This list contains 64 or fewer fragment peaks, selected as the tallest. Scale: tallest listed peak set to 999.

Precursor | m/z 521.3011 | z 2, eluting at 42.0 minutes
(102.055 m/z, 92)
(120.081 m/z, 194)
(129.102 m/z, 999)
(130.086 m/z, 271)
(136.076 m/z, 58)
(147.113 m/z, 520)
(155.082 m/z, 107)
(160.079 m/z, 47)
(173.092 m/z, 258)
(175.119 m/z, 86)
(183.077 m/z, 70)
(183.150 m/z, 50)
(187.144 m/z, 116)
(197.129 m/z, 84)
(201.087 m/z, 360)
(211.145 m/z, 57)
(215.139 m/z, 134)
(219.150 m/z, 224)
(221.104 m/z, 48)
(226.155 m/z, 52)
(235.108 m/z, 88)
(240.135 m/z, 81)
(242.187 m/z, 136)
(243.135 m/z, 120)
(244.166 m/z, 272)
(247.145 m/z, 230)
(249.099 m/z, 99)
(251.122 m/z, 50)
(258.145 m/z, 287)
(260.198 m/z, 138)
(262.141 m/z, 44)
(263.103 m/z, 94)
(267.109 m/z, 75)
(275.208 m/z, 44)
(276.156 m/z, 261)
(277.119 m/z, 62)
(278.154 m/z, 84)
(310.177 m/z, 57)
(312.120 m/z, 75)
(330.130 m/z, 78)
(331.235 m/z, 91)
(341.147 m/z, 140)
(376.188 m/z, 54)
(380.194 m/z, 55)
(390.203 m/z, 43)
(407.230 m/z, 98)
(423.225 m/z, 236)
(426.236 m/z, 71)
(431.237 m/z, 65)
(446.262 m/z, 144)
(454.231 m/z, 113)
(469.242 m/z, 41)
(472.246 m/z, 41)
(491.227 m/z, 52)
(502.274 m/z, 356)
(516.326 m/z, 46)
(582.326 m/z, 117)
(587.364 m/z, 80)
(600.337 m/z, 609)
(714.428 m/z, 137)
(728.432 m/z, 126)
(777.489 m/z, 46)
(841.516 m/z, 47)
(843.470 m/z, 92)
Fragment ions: y1-H2O = 129.102; y6 = 600.337; y1 = 147.113; b2 = 201.087; y1-NH3 = 130.086; a2 = 173.092; y4 = 446.262; internal PGN(+0.98)A = 341.147; y2 = 260.198; y2-H2O = 242.187; y7 = 728.432; internal PGN(+0.98)AL = 454.231; imm E = 102.055; y3 = 331.235; b2-H2O = 183.077; y8 = 841.516
Match: AEIKPGN(+0.98)ALK (confidence 0.95)
Modifications: deamidation on N7
Elemental formula: C46H80N12O15
Calculated mass: 1040.5866 Da
Mass error: +1.0 ppm
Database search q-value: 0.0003
Source protein: Large ribosomal subunit protein uL2 (rplB, Q8RIF8)
Taxon: Fusobacterium nucleatum
Observed mass: 1040.588 Da
Residues the ladder does not order: A1-E2, P5-G6

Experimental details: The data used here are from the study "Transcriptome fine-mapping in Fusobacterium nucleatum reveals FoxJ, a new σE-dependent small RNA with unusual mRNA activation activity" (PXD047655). Sample from Fusobacterium nucleatum subsp. nucleatum ATCC 23726. Sample details: strain: ATCC 23726; material: cells; genome: NZ_CP028109.1. enzyme=trypsin. MS/MS on Orbitrap Fusion, fragmentation by HCD.